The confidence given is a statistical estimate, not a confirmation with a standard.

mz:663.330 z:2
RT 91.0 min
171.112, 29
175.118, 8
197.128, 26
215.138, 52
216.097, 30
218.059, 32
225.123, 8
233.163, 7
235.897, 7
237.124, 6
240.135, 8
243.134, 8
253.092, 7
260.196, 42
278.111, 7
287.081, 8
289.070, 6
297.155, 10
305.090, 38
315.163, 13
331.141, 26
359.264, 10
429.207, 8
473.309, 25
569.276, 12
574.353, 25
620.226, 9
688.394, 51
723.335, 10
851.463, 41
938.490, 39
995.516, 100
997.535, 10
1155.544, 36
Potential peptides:
* GLC[Carbamidomethyl]GSYNTNVIK (99%)
Modifications: carbamidomethylation on C3
Formula: C56H92N16O19S
Calculated mass: 1324.6445 Da
Intensity explained: 77%
Bond coverage: 9 of 11
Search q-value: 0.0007
Matched peaks:
171.112, 29 (b2)
175.118, 8 (?)
197.128, 26 (?)
215.138, 52 (?)
216.097, 30 (NT internal)
218.059, 32 (C[Carbamidomethyl]G internal)
225.123, 8 (?)
233.163, 7 (?)
235.897, 7 (?)
237.124, 6 (?)
240.135, 8 (?)
243.134, 8 (?)
253.092, 7 (?)
260.196, 42 (y2)
278.111, 7 (YN internal)
287.081, 8 (C[Carbamidomethyl]GS-H2O internal)
289.070, 6 (?)
297.155, 10 (TNV-H2O internal)
305.090, 38 (C[Carbamidomethyl]GS internal)
315.163, 13 (TNV internal)
331.141, 26 (b3)
359.264, 10 (y3)
429.207, 8 (NTNV internal)
473.309, 25 (y4)
569.276, 12 (y10-H2O++)
574.353, 25 (y5)
620.226, 9 (?)
688.394, 51 (y6)
723.335, 10 (?)
851.463, 41 (y7)
938.490, 39 (y8)
995.516, 100 (y9)
997.535, 10 (?)
1155.544, 36 (y10)

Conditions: Conditions of this sample: organism: Trichodesmium; material: colonies of mixed morphology; setting: open ocean surface, subtropical Atlantic; extract: SDS protein extract, tryptic digest. Peptides were produced with trypsin as the protease. Note that the instrument was Q Exactive HF.